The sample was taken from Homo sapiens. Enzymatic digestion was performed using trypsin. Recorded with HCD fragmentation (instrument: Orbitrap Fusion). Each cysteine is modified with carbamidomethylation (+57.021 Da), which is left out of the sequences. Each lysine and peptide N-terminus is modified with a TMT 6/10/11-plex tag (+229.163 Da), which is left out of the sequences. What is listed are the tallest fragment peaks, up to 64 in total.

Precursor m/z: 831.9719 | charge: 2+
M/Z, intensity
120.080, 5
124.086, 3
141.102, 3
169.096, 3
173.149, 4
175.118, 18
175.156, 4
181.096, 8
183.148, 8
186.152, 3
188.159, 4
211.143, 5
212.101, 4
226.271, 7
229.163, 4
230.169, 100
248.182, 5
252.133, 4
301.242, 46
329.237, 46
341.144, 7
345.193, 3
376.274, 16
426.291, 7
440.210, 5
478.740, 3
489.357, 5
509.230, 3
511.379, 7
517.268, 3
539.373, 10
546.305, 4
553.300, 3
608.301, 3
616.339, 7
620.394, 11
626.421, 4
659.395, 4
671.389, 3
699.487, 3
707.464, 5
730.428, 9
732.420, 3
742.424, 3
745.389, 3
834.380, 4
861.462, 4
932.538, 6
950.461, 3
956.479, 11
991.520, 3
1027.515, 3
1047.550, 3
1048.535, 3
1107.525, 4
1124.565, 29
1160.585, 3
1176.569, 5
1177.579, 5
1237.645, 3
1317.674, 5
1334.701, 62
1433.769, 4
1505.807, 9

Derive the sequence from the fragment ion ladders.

The precursor has m/z 831.9719 and charge 2+, which gives a neutral mass of 1661.929 Da.

The y series goes from the C-terminus, and its starting value is water plus a proton (19.018):
y1 175.118: +156.100 = R
y? 517.268: +342.150 = an unassigned stretch
y? 616.339: +99.071 = V
y? 745.389: +129.050 = E
y? 956.479: +211.090 = a gap (could be N + P, in either order)
y? 1027.515: +71.036 = A
y? 1124.565: +97.050 = P
y? 1237.645: +113.080 = L/I
y? 1334.701: +97.056 = P
Last y -> MH+ (whole peptide): 328.24 = V with the terminal +229.16

b-ion ladder, read starting at the N-terminus, from a single proton (1.007):
b1 329.237: +328.230 = V with the terminal +229.16
b2 426.291: +97.054 = P
b3 539.373: +113.082 = L/I
b5 707.464: +168.091 = a gap (could be A + P, in either order)

The steps fix VPLPA[211.090]EV[342.150]R, where a mass stands for residues that they leave open. Any L could be I.

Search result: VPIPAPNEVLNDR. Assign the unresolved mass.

Gap 211.090 -> PN (211.096)
Gap 342.150 -> LND (342.154)
Total: 1661.930 Da calculated, 1661.929 Da from the precursor.

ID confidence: 0.99
Labelled peaks: whole tag at 230.169, y12 at 1334.701, b1 at 329.237, a1 at 301.242, y10 at 1124.565, y1 at 175.118, y8 at 956.479, b3 at 539.373, PI-CO internal at 183.148, y5 at 616.339, PNE internal at 341.144, a3 at 511.379, b2 at 426.291, PNEV internal at 440.210, b5 at 707.464, y12-NH3 at 1317.674, PI internal at 211.143, PN internal at 212.101, y10-NH3 at 1107.525, y8^2 at 478.740, y4 at 517.268, PA-CO internal at 141.102, PAPNE internal at 509.230, y11 at 1237.645, PA internal at 169.096, PNEVL internal at 553.300, y9 at 1027.515, PAPNEV internal at 608.301, y6 at 745.389